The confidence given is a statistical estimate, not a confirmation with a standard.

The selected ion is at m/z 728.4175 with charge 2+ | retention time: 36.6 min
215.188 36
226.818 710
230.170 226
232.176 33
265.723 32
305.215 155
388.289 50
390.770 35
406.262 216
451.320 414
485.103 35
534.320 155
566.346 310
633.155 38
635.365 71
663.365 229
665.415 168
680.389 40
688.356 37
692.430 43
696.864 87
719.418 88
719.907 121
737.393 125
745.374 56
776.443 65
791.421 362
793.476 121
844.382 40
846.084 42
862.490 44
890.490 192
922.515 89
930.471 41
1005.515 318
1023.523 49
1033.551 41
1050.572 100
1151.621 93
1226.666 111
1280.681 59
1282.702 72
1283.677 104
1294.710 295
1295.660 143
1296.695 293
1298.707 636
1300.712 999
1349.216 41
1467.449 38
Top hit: (+304.21)-TQEQVDK(+304.21) [99%]
PTMs: a TMTpro tag on the N-terminus and a TMTpro tag on K7
Molecular formula: C50[13C]14H108N12[15N]4O21
Intensity explained: 41%
Cleavages seen: 6 of 6
Order not fixed by the main ion series: none
What each peak is: y(1) at 451.320, y(2) at 566.346, y(3) at 665.415, y(4) at 793.476, y(5) at 922.515, y(6) at 1050.572, b(1) at 406.262, b(2) at 534.320, b(3) at 663.365, b(4) at 791.421, b(5) at 890.490, b(6) at 1005.515, y(4)-NH3 at 776.443, y(6)-NH3 at 1033.551, a(3) at 635.365, a(5) at 862.490, parent-H2O^2 at 719.418, parent-NH3^2 at 719.907, whole tag at 305.215

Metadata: Enzyme used for proteolysis: trypsin. MS instrument: Orbitrap Fusion Lumos.